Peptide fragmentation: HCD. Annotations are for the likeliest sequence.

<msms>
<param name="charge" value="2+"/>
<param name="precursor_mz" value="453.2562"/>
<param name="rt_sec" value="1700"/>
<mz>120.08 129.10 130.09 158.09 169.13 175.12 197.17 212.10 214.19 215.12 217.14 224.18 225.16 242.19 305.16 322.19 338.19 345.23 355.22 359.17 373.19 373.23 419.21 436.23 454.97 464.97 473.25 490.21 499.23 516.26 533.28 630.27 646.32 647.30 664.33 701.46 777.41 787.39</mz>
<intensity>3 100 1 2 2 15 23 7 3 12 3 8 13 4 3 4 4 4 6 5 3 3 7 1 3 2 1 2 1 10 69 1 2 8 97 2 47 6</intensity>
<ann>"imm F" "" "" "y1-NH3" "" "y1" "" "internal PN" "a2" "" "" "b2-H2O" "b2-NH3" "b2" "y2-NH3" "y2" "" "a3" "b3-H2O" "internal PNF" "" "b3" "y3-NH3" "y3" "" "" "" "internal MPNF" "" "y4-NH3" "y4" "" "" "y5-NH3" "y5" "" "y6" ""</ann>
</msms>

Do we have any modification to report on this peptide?
Nope.

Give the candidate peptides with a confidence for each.
KIMPNFR
Match confidence: 0.99
Not ruled out: n/a

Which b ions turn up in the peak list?
b2 and b3.

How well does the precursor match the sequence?
Taking 453.2549 as the calculated m/z, the error equals +2.8 ppm.

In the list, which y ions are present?
y1, y2, y3, y4, y5 and y6.

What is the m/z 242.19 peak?
m/z 242.19 = b2; the first 2 residues (KI), charge 1+.